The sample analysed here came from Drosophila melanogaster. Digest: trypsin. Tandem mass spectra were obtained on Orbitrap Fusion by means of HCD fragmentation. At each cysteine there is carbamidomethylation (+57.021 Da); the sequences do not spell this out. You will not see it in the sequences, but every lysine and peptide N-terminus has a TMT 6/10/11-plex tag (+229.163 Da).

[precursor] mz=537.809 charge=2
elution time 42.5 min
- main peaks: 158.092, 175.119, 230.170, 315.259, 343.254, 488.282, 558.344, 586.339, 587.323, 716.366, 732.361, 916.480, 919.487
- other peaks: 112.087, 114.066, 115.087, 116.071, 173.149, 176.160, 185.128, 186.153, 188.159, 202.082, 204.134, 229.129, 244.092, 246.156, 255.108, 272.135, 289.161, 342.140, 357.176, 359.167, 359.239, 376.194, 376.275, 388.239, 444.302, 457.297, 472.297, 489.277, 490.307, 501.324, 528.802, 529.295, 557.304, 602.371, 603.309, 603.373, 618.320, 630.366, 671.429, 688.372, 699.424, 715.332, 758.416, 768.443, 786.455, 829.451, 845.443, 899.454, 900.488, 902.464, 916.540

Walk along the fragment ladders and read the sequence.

At charge 2+, a precursor m/z of 537.809 gives a neutral mass of 1073.603 Da.

The y series goes from the C-terminus, and its starting value is water plus a proton (19.018):
y1 175.119: +156.101 = R
y2 289.161: +114.042 = N
y3 376.194: +87.033 = S
y4 489.277: +113.083 = L/I
y5 618.320: +129.043 = E
y6 732.361: +114.041 = N
MH+ minus the last y ion: 342.25 = L/I with the terminal +229.16

The b ladder begins at 1.007 (a proton) and is read from the N-terminus:
b1 343.254: +342.247 = L/I with the terminal +229.16
b2 457.297: +114.043 = N
b3 586.339: +129.042 = E
b4 699.424: +113.085 = L/I
b5 786.455: +87.031 = S
Delta (MH+ - H2O - last b): 270.15 = possibly N + R (order not shown)

The matching peptide is LNEISNR; 1073.603 Da is its calculated mass. Caveat: nothing in these steps tells L from I.

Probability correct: 90%
Lower-ranked matches: INEISNR, 5%
Identified fragments for the leading candidate: 230.170 [whole tag], 175.119 [y1], 586.339 [b3], 343.254 [b1], 732.361 [y6], 315.259 [a1], 158.092 [y1-17], 558.344 [a3], 457.297 [b2], 489.277 [y4], 699.424 [b4], 112.087 [imm R-17], 244.092 [internal-NE], 272.135 [y2-17], 786.455 [b5], 357.176 [internal-NEI], 529.295 [precursor-17^2], 359.167 [y3-17], 671.429 [a4], 376.194 [y3], 202.082 [internal-SN], 715.332 [y6-17], 768.443 [b5-18], 289.161 [y2], 618.320 [y5], 528.802 [precursor-18^2]